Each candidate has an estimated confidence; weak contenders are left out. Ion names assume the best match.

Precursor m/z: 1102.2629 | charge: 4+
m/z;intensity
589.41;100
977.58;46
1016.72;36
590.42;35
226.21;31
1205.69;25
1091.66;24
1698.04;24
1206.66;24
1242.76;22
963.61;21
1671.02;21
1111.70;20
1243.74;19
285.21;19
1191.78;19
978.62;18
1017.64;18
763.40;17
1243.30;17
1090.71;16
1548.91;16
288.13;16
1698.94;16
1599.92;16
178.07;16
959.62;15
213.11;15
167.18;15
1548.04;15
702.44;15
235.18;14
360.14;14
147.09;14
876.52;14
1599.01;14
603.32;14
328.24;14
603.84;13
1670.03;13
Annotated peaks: y5 (589.41); y6 (702.44); y8 (963.61); y10 (1191.78); y21++ (1242.76); b6 (763.40); b7 (876.52); b8 (977.58); b9 (1090.71); b10 (1205.69); b10++ (603.32); b14 (1698.04); y19-H2O++ (1111.70); b8-H2O (959.62); a2 (226.21); y5 13C (590.42); b8 13C (978.62); b14 13C (1698.94)
Candidates, best first:
1. RPC(+57.02)FSDLTLDETYVPKPFDGESFTFH(+57.02)ADIC(+57.02)TLPDTEK - 20%
2. RPC(+57.02)FSDLTLDETYVPKPFDGE(+57.02)SFTFHADIC(+57.02)TLPDTEK - 5%
Localization is not certain.
Precursor neutral mass: 4405.022 Da

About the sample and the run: Digestion of the proteins employed trypsin. The fragmentation method was HCD. Fragment m/z values are accurate only to about 0.5.